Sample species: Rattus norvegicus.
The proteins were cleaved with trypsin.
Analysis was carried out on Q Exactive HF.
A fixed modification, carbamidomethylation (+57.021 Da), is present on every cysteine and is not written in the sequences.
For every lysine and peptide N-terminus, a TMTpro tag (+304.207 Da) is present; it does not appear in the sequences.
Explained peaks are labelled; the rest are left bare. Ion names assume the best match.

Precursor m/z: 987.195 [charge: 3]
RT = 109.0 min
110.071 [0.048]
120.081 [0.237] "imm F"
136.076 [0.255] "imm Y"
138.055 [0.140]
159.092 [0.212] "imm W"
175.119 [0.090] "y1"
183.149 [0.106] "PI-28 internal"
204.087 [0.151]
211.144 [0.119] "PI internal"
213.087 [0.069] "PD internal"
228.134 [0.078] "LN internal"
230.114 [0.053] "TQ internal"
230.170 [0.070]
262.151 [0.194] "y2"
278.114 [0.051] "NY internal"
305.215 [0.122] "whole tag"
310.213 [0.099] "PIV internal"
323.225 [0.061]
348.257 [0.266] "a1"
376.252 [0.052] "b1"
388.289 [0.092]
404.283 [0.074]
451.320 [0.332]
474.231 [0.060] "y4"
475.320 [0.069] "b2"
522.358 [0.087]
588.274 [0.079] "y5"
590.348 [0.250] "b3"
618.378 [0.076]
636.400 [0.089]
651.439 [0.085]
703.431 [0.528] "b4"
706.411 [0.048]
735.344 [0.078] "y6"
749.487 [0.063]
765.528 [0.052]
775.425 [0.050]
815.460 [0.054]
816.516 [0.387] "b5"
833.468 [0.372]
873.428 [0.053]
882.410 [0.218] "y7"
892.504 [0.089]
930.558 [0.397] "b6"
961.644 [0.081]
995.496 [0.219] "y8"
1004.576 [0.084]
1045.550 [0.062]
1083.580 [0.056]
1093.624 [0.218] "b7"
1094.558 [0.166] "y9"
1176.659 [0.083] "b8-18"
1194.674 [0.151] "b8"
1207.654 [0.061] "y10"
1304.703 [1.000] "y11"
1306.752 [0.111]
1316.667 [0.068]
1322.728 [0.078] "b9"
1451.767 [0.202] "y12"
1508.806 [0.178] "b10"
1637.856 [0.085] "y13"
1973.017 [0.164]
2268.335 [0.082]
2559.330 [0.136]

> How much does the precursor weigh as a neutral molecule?
2958.563 Da, found by subtracting 1.00728 from the m/z and multiplying the difference by 3.

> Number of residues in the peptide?
The peptide is 22 residues long.

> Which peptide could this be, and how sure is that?
- AVDLLNYTQWFPIVIFFNPDSR (0.99)

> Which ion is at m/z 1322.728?
The m/z 1322.728 peak is b9, meaning the first 9 residues (AVDLLNYTQ), charge 1+.